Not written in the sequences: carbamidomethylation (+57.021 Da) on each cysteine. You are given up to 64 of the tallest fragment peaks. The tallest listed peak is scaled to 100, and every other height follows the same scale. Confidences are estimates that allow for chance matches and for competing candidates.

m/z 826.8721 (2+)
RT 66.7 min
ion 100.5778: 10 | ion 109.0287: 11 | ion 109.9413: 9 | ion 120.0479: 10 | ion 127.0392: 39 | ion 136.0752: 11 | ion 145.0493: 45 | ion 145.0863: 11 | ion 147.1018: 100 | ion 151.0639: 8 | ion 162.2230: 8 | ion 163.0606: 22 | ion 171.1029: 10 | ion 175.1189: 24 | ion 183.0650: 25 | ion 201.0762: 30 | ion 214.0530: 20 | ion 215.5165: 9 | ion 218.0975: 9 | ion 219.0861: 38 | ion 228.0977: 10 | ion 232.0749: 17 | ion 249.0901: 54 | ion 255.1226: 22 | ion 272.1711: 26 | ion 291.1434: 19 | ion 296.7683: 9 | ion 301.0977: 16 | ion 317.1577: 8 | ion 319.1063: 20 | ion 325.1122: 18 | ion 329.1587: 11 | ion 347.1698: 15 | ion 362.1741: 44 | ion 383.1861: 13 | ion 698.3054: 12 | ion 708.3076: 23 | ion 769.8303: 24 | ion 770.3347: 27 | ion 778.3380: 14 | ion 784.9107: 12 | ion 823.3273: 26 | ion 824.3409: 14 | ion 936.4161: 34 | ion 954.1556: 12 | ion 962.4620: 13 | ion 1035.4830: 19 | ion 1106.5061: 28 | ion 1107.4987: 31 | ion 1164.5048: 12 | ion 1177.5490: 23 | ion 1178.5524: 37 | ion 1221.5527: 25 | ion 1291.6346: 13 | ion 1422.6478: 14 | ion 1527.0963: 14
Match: ACSLGEVIDSGGTACR
How sure: almost certain, 99%
Modifications: only the fixed ones | Calculated monoisotopic mass: 1651.7294 Da | Error: +0.1 ppm | Backbone bonds with an ion: 8 of 15 | Protein: EF-hand domain-containing protein (CHLRE_01g040850v5, A0A2K3E7D7) | Organism: Chlamydomonas reinhardtii | Stretches of unproven order: A1-C2, G5-E6, S10-C15
Annotation:
175.1189 → y(1)
708.3076 → y(7)
823.3273 → y(8)
936.4161 → y(9)
1035.4830 → y(10)
1221.5527 → y(12)
232.0749 → b(2)
319.1063 → b(3)
301.0977 → b(3)-H2O

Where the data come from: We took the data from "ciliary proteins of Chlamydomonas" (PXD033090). The material is from Chlamydomonas reinhardtii. Sample details: strain: 21gr (CC-1690, mt+); genotype: wild type; material: cilia. Cleavage enzyme: trypsin. How were the spectra acquired? On Q Exactive HF, using HCD.